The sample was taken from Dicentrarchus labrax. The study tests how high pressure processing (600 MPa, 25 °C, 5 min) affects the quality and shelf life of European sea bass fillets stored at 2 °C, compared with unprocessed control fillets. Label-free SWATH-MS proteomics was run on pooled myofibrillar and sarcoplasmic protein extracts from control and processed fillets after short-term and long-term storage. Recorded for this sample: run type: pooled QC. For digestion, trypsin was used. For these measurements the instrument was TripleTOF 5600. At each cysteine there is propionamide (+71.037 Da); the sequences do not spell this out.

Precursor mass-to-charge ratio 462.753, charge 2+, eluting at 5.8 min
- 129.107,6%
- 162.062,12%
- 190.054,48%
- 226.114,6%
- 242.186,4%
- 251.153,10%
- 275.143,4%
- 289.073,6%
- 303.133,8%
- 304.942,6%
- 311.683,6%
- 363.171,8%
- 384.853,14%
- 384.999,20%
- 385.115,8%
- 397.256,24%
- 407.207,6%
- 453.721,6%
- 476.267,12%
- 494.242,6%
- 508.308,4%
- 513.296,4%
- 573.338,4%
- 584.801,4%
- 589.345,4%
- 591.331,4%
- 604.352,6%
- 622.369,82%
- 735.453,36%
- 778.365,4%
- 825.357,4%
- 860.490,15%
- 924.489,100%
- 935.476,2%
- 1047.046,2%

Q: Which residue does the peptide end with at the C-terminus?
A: Lysine [K].

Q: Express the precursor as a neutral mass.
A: The neutral mass is 923.491 Da, from (m/z − 1.00728) × 2.

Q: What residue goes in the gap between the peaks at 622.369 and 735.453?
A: The spacing of 113.084 matches leucine or isoleucine (L/I), whose residue mass is 113.084.

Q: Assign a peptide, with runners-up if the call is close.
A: [Acetyl]-M[Oxidation]LPQHLK (95%)

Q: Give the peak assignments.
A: b1 = 190.054, y2-18 = 242.186, HL internal = 251.153, a2 = 275.143, y3 = 397.256, y5 = 622.369, y6 = 735.453

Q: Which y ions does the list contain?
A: y3, y5 and y6.

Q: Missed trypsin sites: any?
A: No.